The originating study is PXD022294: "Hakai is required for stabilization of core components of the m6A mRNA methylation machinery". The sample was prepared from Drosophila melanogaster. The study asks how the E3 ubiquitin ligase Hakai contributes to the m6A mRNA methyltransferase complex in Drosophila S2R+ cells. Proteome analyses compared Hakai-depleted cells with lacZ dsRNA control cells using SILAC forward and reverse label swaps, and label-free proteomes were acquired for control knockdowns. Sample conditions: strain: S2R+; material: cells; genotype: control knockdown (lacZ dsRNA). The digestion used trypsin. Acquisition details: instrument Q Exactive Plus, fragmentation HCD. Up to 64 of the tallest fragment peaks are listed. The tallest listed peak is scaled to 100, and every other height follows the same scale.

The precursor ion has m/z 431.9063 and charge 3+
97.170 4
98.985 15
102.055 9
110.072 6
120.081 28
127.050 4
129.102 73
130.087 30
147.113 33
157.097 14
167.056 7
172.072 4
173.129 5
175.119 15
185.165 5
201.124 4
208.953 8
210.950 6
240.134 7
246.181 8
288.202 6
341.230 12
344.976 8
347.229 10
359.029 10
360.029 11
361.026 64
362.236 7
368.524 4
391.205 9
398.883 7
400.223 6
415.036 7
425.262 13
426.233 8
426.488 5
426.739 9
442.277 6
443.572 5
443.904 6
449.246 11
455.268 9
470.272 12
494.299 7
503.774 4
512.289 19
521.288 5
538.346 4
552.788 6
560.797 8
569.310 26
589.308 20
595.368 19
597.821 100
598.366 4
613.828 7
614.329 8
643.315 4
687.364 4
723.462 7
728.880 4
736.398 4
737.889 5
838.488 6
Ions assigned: {"175.119": "y(1)", "288.202": "y(2)", "425.262": "y(3)", "538.346": "y(4)", "595.368": "y(5)", "723.462": "y(6)", "362.236": "y(6)^2", "838.488": "y(7)", "455.268": "y(8)^2", "512.289": "y(9)^2", "569.310": "y(10)^2", "597.821": "y(11)^2", "398.883": "y(11)^3", "157.097": "b(2)", "503.774": "y(9)-17^2", "560.797": "y(10)-17^2", "589.308": "y(11)-17^2", "129.102": "a(2)", "426.233": "precursor-17^3", "172.072": "GN internal", "110.072": "imm H"}
ID: VGNNADKGIHLR - very strong
Modified residues: none
Chemical formula: C54H92N20O17
Calculated monoisotopic mass: 1292.6949 Da
Explained intensity: 47%
Protein: Tripeptidyl-peptidase 2 (TppII, Q9V6K1)
Position in protein: 628-639
Protein's organism: Drosophila melanogaster
Observed mass: 1292.697 Da
Residues the ladder does not order: none